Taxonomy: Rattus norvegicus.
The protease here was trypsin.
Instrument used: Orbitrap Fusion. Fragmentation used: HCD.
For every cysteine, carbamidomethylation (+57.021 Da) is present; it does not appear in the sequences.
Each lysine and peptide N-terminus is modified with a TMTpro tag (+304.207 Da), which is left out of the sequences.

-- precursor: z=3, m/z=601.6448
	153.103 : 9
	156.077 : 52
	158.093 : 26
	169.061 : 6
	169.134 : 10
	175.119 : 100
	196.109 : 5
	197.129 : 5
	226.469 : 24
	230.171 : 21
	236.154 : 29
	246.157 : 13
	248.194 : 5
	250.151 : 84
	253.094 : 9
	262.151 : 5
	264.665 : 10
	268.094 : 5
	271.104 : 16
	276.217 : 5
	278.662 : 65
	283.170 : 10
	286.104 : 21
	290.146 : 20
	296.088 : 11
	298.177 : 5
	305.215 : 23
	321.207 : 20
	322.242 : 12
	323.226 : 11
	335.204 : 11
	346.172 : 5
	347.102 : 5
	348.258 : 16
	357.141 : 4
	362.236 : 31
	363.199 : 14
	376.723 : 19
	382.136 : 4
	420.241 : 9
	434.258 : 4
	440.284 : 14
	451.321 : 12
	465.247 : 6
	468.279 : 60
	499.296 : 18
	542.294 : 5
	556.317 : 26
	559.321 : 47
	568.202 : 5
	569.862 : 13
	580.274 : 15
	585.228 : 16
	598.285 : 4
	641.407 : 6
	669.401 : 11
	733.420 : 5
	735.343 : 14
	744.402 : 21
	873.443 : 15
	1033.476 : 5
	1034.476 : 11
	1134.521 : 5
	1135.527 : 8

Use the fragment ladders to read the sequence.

The 3+ precursor ion, m/z 601.6448, has neutral mass 1801.913 Da.

y ions: C-terminus first, starting mass water plus a proton (19.018):
y1 175.119: +156.101 = R
y2 262.151: +87.032 = S
y3 363.199: +101.048 = T
y5 559.321: +196.122 = possibly P + V (order not shown)
y7 744.402: +185.081 = possibly A + N, or G + Q (order not shown)
y8 873.443: +129.041 = E
y9 1033.476: +160.033 = C(+57.02)
y10 1134.521: +101.045 = T
Final y -> MH+: 668.40 = a gap, left open

Beginning at a proton (1.007), read the b ions from the N-terminus:
b1 362.236: +361.229 = G with the terminal +304.21
b2 499.296: +137.060 = H
b3 556.317: +57.021 = G
b4 669.401: +113.084 = L/I

From these steps alone: GHGLTCE(185.081 Da)(196.122 Da)TSR. L is written for L/I.

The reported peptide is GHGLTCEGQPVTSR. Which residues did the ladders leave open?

- GQ: calculated 185.080, observed 185.081
- PV: calculated 196.121, observed 196.122
The whole peptide comes to 1801.907 Da, against 1801.913 measured.

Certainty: 99%
Matched peaks:
158.093 → y1-NH3
169.134 → internal PV-CO
175.119 → y1
197.129 → internal PV
250.151 → b2++
262.151 → y2
278.662 → b3++
298.177 → internal PVT
305.215 → intact tag
335.204 → b4++
346.172 → y3-NH3
347.102 → internal CEG
362.236 → b1
363.199 → y3
376.723 → b5-H2O++
499.296 → b2
542.294 → y5-NH3
556.317 → b3
559.321 → y5
641.407 → a4
669.401 → b4
744.402 → y7
873.443 → y8
1033.476 → y9
1134.521 → y10